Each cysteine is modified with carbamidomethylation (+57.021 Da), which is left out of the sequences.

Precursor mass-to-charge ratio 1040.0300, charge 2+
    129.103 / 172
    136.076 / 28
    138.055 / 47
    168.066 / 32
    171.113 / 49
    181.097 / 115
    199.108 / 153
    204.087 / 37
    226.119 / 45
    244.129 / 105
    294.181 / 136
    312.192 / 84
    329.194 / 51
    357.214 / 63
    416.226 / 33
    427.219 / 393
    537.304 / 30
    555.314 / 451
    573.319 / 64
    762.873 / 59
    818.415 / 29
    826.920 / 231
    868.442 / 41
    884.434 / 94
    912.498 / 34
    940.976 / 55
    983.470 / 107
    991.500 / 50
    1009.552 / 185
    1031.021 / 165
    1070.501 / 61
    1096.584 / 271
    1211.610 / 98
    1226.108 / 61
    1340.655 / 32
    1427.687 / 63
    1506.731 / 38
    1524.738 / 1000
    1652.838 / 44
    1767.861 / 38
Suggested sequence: PTIDKPSEDSPPLEMLGPR - 0.99
Modifications: none; Formula: C90H147N23O31S; Calculated mass: 2078.0354 Da; Precursor mass error: +4.8 ppm; Bond coverage: 13 of 18; Protein's organism: Homo sapiens; Stretches of unproven order: P12-E14, M15-L16, G17-R19
Ion assignments: 329.194 -> y3, 573.319 -> y5, 912.498 -> y8, 1009.552 -> y9, 1096.584 -> y10, 1211.610 -> y11, 1340.655 -> y12, 1427.687 -> y13, 1524.738 -> y14, 762.873 -> y14²⁺, 1652.838 -> y15, 826.920 -> y15²⁺, 1767.861 -> y16, 884.434 -> y16²⁺, 940.976 -> y17²⁺, 991.500 -> y18²⁺, 199.108 -> b2, 312.192 -> b3, 427.219 -> b4, 555.314 -> b5, 868.442 -> b8, 983.470 -> b9, 1070.501 -> b10, 1506.731 -> b14, 818.415 -> y15-NH3²⁺, 181.097 -> b2-H2O, 294.181 -> b3-H2O, 537.304 -> b5-H2O, 171.113 -> a2, 1031.021 -> prec-H2O²⁺, 244.129 -> internal DK, 357.214 -> internal IDK

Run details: In terms of species, the sample is from Homo sapiens. Sample details: material: blood plasma. Protease for the digest: trypsin. Fragmentation = HCD.